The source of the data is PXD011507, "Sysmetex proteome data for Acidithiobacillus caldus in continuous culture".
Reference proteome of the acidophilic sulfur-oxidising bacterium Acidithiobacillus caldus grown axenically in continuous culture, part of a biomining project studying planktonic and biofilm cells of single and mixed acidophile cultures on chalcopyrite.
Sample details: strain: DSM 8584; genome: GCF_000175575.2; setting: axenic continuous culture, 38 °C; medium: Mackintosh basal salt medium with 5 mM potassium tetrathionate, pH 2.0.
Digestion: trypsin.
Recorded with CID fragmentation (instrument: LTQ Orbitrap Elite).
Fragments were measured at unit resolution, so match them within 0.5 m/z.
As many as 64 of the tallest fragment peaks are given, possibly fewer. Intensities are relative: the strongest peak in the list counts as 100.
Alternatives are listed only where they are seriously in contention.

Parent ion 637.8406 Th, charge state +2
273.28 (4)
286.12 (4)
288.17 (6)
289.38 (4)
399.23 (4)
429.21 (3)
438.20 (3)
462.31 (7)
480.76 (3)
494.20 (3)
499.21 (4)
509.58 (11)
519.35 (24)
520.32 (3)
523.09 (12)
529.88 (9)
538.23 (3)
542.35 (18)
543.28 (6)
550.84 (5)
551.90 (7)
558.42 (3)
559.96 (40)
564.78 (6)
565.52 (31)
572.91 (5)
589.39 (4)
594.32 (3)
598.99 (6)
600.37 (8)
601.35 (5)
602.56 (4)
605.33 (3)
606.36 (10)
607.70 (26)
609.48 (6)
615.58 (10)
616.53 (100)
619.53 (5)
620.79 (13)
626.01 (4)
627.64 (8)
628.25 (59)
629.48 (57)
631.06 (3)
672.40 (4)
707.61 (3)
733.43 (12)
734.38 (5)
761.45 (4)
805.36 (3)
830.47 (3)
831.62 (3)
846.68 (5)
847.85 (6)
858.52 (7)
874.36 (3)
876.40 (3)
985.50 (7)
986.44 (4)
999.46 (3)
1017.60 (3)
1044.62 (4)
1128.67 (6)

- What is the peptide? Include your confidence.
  {"[Carbamyl]-ITGNLVDRSEK": "90%"}

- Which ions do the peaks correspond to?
  * 429.21 = b4
* 509.58 = y9^2
* 519.35 = y4
* 520.32 = y4 iso1
* 542.35 = b5
* 543.28 = b5 iso1
* 559.96 = y10^2
* 733.43 = y6
* 734.38 = y6 iso1
* 1017.60 = y9
* 1128.67 = b10

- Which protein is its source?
  Carboxysome shell protein (BAE27_10680, A0A1E7YL28), residues 439 to 449.

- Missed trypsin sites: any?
  Missed cleavages: 1; C-terminal to R8.

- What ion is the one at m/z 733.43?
  The identity of the m/z 733.43 peak is y6: the last 6 residues (VDRSEK), charge 1+.

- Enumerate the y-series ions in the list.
  y4, y6, y9 and y10.